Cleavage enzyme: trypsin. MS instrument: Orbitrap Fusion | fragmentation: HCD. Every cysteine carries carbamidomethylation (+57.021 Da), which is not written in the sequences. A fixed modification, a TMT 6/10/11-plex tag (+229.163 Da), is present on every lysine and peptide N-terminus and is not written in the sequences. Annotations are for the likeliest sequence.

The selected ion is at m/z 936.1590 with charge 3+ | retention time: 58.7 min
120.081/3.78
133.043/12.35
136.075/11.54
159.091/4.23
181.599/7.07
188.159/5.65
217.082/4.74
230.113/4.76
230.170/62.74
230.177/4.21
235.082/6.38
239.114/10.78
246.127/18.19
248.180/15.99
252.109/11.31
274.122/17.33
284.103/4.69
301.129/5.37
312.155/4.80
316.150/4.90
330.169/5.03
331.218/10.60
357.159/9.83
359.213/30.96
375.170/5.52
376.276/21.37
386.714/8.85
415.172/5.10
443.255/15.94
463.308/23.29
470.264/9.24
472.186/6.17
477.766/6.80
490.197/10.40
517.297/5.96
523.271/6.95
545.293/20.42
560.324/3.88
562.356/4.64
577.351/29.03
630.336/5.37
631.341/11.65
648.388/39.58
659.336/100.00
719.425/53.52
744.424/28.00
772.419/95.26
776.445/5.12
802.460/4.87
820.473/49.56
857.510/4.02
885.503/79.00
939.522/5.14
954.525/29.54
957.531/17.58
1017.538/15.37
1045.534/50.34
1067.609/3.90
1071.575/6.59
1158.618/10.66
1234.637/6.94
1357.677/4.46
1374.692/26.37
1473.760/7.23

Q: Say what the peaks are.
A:
mz,ion
659.336,b(3)
772.419,b(4)
885.503,b(5)
230.170,intact tag
719.425,y(5)
1045.534,b(6)
820.473,y(6)
648.388,y(4)
359.213,b(1)
577.351,y(3)
744.424,a(4)
1374.692,b(9)
463.308,y(2)
376.276,y(1)
545.293,b(2)
246.127,int LC-28
957.531,y(7)
274.122,int LC
1017.538,a(6)
133.043,imm(C(cam))
631.341,a(3)
136.075,imm(Y)
252.109,int NH
239.114,int HT
1158.618,b(7)
331.218,a(1)
490.197,int CITD
357.159,int CIT-18
470.264,y(7)-18^2
1473.760,b(10)
1234.637,y(9)
1071.575,y(8)
517.297,a(2)
375.170,int CIT
301.129,int WN
939.522,y(7)-18
415.172,int YNH
330.169,int ITD
316.150,int TDV
802.460,y(6)-18
312.155,int ITD-18
217.082,int TD
1357.677,b(9)-17
159.091,imm(W)
857.510,a(5)
560.324,y(3)-17

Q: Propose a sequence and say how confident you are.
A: EWNILCITDVVYNHTAANSK, 99%

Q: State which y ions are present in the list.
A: y1, y2, y3, y4, y5, y6, y7, y8 and y9.

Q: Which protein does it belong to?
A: Glycogen debranching enzyme (Agl, A6HVA9), residues 207 to 226.

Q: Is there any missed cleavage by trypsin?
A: There are none.

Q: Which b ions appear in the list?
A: b1, b2, b3, b4, b5, b6, b7, b9 and b10.